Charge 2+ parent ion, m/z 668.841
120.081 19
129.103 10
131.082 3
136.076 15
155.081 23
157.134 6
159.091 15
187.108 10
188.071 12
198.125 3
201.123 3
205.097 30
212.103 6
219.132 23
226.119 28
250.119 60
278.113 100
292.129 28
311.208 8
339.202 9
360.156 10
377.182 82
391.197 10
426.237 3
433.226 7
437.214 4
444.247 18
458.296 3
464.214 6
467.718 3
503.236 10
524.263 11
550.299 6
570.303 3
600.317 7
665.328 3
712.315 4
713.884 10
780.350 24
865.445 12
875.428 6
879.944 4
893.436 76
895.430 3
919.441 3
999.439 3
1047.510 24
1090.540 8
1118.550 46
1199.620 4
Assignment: AVEHLDDLPGALS - very strong
Formula: C58H93N15O21
Explained intensity: 36%
Bonds covered: 7 of 12
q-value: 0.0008
Protein match: Hemoglobin subunit alpha (HBA, P01966)
Species: Bos taurus
Observed mass: 1335.667 Da
Peptide ends: one end was not made by the enzyme
Identified fragments:
b8 893.44
b11 1118.55
int(PGA) 226.12
b7 780.35
b10 1047.51
y2 219.13
y5 444.25
a8 865.45
b10^2+ 524.26
int(LPGA) 339.20
b5 550.30
b8-18 875.43
b4 437.21
y2-18 201.12
y5-18 426.24
b6 665.33

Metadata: This one is from Mus musculus. Recorded for this sample: material: brain. Digestion of the proteins employed trypsin. For these measurements the instrument was Q Exactive.